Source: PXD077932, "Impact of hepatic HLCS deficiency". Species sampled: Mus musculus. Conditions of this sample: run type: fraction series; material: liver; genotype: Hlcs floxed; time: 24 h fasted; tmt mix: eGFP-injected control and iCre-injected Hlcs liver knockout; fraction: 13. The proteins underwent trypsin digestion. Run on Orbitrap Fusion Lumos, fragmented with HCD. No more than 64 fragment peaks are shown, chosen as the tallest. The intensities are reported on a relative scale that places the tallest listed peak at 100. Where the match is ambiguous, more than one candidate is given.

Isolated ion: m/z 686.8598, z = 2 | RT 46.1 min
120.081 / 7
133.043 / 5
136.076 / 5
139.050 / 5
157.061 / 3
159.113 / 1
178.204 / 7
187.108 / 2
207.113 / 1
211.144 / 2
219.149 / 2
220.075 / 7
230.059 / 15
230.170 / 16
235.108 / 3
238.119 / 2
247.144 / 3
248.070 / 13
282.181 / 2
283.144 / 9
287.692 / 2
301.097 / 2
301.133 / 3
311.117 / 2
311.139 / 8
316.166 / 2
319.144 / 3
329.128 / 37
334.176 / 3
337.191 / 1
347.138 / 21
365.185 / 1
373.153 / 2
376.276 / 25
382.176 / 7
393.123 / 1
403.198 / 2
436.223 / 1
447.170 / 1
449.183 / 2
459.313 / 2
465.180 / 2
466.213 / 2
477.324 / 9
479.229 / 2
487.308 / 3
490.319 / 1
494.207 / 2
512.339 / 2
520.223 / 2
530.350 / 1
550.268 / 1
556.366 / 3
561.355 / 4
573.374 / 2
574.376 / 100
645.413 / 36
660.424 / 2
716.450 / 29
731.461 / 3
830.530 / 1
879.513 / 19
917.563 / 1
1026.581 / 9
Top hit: C[Carbamidomethyl]SVFYAAPTK[TMT6plex], 99%
Mods: carbamidomethylation on C1 and a TMT 6/10/11-plex tag on K10
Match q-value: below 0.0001
Neutral mass: 1371.705 Da
Order taken from the database: C1-S2
Peak annotations:
y1	376.276
y2	477.324
y3	574.376
y4	645.413
y5	716.450
y6	879.513
y7	1026.581
b2	248.070
b3	347.138
b4	494.207
y2-H2O	459.313
y3-H2O	556.366
b2-H2O	230.059
b3-H2O	329.128
a1	133.043
a2	220.075
a3	319.144
a4	466.213
int. SV-CO	159.113
int. SV	187.108
int. YA-CO	207.113
int. VF-CO	219.149
int. YA	235.108
int. VF	247.144
int. FY-CO	283.144
int. FY	311.139
int. SVF-H2O	316.166
int. SVF	334.176
int. FYA	382.176
int. YAAP	403.198
imm(F)	120.081
imm(Y)	136.076
cleaved tag	230.170